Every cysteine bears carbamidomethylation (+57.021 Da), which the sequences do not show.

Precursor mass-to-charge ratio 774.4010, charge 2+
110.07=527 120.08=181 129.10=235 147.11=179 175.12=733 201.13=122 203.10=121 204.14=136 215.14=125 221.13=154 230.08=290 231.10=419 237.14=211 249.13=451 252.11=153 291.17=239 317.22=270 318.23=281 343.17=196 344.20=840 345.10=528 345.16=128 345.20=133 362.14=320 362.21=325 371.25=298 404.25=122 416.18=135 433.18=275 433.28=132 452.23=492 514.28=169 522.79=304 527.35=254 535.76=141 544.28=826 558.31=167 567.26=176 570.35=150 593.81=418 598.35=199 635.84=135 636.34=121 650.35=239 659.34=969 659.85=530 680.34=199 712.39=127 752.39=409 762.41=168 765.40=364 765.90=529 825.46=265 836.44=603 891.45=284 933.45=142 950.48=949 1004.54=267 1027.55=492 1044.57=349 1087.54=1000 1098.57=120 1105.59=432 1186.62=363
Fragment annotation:
y(12)²⁺	659.34
y(1)	175.12
prec-NH3²⁺	765.90
y(9)-NH3	1027.55
b(2)	231.10
prec-H2O²⁺	765.40
y(9)	1044.57
b(3)	362.14
y(9)²⁺	522.79
y(3)	371.25
b(4)	433.18
y(4)	527.35
y(12)-H2O²⁺	650.35
Imm-F	120.08
y(9)-NH3²⁺	514.28
y(10)²⁺	558.31
a(2)	203.10
y(10)-NH3	1098.57
What it could be:
1. TEMAAPSGFERPVR (99%)
Share of listed intensity explained: 31%
Backbone bonds with an ion: 7 of 13

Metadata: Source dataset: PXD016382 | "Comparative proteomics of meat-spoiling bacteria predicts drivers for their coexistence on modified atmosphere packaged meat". Sample details: material: bacterial cells; medium: meat simulation medium; time: exponential growth phase. Cleavage enzyme: trypsin. Fragment spectra were generated by HCD and measured on Q Exactive HF-X.